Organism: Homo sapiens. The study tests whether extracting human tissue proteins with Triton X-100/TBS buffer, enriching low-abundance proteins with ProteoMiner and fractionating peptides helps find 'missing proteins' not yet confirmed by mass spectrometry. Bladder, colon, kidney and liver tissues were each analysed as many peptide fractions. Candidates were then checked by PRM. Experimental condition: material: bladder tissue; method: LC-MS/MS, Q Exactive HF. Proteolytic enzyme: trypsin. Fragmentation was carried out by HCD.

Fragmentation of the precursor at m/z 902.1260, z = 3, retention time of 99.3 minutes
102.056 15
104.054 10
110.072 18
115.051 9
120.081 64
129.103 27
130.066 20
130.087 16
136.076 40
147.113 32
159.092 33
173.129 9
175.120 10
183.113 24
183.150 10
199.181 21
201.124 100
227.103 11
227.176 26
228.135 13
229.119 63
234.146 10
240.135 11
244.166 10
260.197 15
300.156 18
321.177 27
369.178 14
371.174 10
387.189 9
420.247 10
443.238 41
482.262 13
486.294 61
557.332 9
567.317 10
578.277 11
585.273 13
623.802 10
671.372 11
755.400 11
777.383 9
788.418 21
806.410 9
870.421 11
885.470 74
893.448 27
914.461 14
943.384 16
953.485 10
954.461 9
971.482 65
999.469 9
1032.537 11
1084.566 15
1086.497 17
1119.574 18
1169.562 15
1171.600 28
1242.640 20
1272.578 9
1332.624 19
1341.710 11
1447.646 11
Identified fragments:
E immonium: 102.056
y(1)-H2O: 129.103
y(1)-NH3: 130.087
Y immonium: 136.076
y(1): 147.113
a(2): 201.124
internal-PE: 227.103
internal-LN: 228.135
b(2): 229.119
y(2): 260.197
b(3): 300.156
b(4)-H2O: 369.178
b(4): 387.189
b(5)-H2O: 482.262
y(4): 486.294
y(5): 557.332
y(6): 671.372
b(7): 777.383
y(8): 914.461
y(9)-NH3: 954.461
y(9): 971.482
y(10): 1084.566
y(11): 1171.600
y(12): 1242.640
y(13): 1341.710
Call: DLASLNYISESAVVASLGNENAPELK - 0.99
Modified residues: none
Elemental formula: C117H190N30O43
Intensity explained: 47%
Bonds covered: 15 of 25
From protein: Very large A-kinase anchor protein (CRYBG3, Q68DQ2)
Residues: 587-612
Taxon: Homo sapiens
Precursor neutral mass: 2703.356 Da